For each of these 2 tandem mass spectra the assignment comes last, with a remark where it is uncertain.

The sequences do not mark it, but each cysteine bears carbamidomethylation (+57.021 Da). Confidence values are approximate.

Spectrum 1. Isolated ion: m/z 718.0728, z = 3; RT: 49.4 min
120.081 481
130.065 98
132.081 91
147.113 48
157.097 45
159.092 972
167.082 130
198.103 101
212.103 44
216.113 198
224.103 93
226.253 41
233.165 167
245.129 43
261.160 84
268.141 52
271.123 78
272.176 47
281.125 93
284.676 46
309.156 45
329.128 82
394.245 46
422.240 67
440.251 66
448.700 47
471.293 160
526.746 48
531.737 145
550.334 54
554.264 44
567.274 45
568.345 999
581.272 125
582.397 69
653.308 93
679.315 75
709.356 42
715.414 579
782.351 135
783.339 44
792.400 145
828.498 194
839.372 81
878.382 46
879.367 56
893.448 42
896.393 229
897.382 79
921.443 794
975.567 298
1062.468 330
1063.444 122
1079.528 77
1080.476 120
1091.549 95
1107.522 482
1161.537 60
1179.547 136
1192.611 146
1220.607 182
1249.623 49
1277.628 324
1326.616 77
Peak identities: 147.113: y(1) +K, 582.397: y(5), 329.128: b(3) +CPA, 653.308: b(6) +PNL, 120.081: imm. F
Sequences that fit: {"CPAPNLLGGPSVFIFPPKIK": "possible, 60%"}

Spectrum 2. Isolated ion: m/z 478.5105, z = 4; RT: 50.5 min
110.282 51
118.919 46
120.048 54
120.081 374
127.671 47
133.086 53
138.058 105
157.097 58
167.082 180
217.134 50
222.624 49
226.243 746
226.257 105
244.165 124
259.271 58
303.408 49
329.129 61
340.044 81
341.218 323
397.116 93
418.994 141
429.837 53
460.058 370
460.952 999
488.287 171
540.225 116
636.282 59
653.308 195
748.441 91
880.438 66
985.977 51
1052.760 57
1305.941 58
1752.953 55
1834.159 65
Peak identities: 244.165: y(2) +PK, 341.218: y(3) +P, 488.287: y(4) +F, 748.441: y(6) +FI, 329.129: b(3) +CPA, 540.225: b(5) +PN, 653.308: b(6) +L, 880.438: b(9) +LGG, 636.282: b(6)-NH3, 120.081: imm. F
Sequences that fit: {"CPAPNLLGGPSVFIFPPK": "probable, 90%"}

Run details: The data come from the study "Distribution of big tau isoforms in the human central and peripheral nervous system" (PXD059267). Source species: Homo sapiens. The study maps the distribution of big tau, a longer tau isoform containing exon 4a-long of MAPT, across human central and peripheral nervous tissues by mass spectrometry. These runs analyse tryptic digests of human spinal cord, sciatic nerve and brain tissue to confirm the big tau sequence. Experimental condition: material: spinal cord. The enzyme used for digestion was trypsin. The measurements used Orbitrap Exploris 480 as the mass spectrometer and HCD for fragmentation.